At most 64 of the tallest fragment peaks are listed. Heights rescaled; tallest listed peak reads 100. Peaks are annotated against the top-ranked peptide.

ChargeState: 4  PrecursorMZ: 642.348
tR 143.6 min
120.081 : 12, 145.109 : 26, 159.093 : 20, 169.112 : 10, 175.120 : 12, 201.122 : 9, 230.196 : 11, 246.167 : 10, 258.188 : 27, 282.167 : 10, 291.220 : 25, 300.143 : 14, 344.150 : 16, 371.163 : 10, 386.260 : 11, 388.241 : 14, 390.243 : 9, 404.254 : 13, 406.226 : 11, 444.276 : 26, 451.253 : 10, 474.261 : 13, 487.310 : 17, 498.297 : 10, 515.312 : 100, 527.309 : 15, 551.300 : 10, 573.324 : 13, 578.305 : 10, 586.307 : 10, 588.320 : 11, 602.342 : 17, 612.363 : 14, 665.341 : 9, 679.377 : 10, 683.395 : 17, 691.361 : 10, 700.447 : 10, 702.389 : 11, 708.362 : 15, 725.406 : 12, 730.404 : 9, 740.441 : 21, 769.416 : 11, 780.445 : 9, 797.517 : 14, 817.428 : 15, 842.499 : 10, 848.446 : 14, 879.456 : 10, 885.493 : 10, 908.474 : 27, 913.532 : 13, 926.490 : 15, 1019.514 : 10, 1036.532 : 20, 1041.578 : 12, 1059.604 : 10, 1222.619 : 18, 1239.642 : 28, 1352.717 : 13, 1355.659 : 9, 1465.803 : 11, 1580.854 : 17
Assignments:
175.120	y1
1239.642	y9
1352.717	y10
1465.803	y11
1580.854	y12
848.446	y13 2+
708.362	y18 3+
444.276	b2
515.312	b3
612.363	b4
683.395	b5
451.253	y3-NH3
908.474	y7-NH3
1036.532	y8-NH3
1222.619	y9-NH3
230.196	a1
487.310	a3
344.150	int. DDL
159.093	immonium W
145.109	tag ion
Interpretation: [+144.1021]-IWAPAGMDDLLWQSIQEHRR
Certainty: fairly high, 90%
Calculated mass: 2565.3032 Da; Explained intensity: 45%; Species: Acidithiobacillus ferrooxidans; Observed mass: 2565.363 Da; Order not fixed by the main ion series: I1-W2, G6-M7, W12-R19

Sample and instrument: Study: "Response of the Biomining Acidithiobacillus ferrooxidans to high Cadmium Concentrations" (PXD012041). Origin (species): Acidithiobacillus ferrooxidans ATCC 53993. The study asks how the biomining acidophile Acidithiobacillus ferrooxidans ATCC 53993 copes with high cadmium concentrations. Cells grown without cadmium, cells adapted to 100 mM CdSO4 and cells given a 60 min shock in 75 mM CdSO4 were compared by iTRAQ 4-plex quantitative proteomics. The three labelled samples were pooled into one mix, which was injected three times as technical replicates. Sample conditions: strain: ATCC 53993; material: cells; itraq mix: control (114), adapted to 100 mM CdSO4 (115), 60 min shock in 75 mM CdSO4 (116). Cleaved with trypsin. Note that the instrument was TripleTOF 5600.